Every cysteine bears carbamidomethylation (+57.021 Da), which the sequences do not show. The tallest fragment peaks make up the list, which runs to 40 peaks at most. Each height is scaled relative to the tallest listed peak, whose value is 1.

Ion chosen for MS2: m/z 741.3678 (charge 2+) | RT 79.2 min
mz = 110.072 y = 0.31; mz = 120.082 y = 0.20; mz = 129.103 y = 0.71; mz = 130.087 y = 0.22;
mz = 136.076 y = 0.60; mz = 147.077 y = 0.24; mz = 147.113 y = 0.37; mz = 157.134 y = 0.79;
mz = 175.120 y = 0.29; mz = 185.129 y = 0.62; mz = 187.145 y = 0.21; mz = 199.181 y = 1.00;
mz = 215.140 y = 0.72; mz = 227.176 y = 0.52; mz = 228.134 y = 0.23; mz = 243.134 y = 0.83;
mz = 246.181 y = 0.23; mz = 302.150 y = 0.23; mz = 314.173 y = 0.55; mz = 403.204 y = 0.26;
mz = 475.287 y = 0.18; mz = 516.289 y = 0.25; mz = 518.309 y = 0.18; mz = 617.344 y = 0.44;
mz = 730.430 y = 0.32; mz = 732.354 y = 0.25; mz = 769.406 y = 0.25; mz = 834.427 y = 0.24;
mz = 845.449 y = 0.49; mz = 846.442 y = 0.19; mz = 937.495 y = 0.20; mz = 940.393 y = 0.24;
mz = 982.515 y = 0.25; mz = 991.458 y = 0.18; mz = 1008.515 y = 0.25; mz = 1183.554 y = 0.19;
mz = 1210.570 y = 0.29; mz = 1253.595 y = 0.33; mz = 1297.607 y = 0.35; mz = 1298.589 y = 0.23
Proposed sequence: ALSSDYDLTINNR
Conf.: very high
Calculated monoisotopic mass: 1480.7158 Da
Mass error: +3.5 ppm
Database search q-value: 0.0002
Species: Nematostella vectensis
Assigned peaks:
136.076 → imm(Y)
157.134 → a2
175.120 → y1
185.129 → b2
403.204 → y3
516.289 → y4
617.344 → y5
730.430 → y6
732.354 → parent-H2O(2+)
845.449 → y7
1008.515 → y8
1210.570 → y10
1297.607 → y11

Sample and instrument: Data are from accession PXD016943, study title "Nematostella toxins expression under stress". The sample comes from Nematostella vectensis. Enzymatic digestion was performed using trypsin. Run on Q Exactive, fragmented with HCD.